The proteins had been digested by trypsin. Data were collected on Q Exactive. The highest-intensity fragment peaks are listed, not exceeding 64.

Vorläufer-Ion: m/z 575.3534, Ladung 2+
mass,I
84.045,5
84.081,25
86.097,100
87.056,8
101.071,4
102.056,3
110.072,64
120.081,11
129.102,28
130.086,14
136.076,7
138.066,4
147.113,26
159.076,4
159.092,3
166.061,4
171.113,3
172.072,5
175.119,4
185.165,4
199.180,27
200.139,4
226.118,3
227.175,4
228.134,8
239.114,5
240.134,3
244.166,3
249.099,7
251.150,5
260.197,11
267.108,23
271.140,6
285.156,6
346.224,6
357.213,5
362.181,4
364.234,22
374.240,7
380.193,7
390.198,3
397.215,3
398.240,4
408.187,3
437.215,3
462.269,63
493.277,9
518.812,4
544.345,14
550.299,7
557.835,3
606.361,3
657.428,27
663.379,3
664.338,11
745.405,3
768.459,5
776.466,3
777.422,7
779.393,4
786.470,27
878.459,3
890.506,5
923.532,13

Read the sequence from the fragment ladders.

The 2+ precursor ion, m/z 575.3534, has neutral mass 1148.692 Da.

y ladder as read from the C-terminus, with water plus a proton (19.018) as the base:
y1 147.113: +128.095 = K
y2 260.197: +113.084 = L/I
y3 374.240: +114.043 = N
y5 544.345: +170.105 = a mass that would fit A + V, or G + L/I
y6 657.428: +113.083 = L/I
y7 786.470: +129.042 = E
y8 923.532: +137.062 = H
Delta (MH+ - last y): 226.17 = a gap consistent with L/I + L/I

b ions read from the N-terminal end; the starting point is a proton (1.007):
b2 227.175: +226.168 = a gap consistent with L/I + L/I
b3 364.234: +137.059 = H
b4 493.277: +129.043 = E
b5 606.361: +113.084 = L/I
b6 663.379: +57.018 = G
b7 776.466: +113.087 = L/I
b8 890.506: +114.040 = N
What remains between the final b ion and the whole peptide (MH+, less water)? 241.18 = a mass that would fit K + L/I

Combined: <gap 226.168>HELGLNLK. These steps give only the mass of each gap. L is written for L/I.

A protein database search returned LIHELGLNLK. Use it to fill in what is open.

226.168 = LI (calculated 226.168)
The whole peptide comes to 1148.692 Da, against 1148.692 measured.

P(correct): 99%
Identified fragments: 86.097 (imm L/I), 110.072 (imm H), 462.269 (y8^2+), 129.102 (y1-18), 786.470 (y7), 199.180 (a2), 657.428 (y6), 147.113 (y1), 84.081 (imm K-17), 267.108 (internal HE), 364.234 (b3), 544.345 (y5), 130.086 (y1-17), 923.532 (y8), 260.197 (y2), 493.277 (b4), 87.056 (imm N), 228.134 (internal LN), 249.099 (internal HE-18), 374.240 (y3), 380.193 (internal IHE), 346.224 (b3-18), 285.156 (internal GLN), 890.506 (b8), 84.045 (imm E-18), 239.114 (internal HE-28), 251.150 (internal IH), 357.213 (y3-17), 768.459 (y7-18), 362.181 (internal IHE-18), 200.139 (internal LN-28), 227.175 (b2), 398.240 (internal LGLN), 518.812 (y9^2+), 437.215 (internal HELG), 606.361 (b5), 776.466 (b7), 102.056 (imm E), 171.113 (internal LG), 663.379 (b6)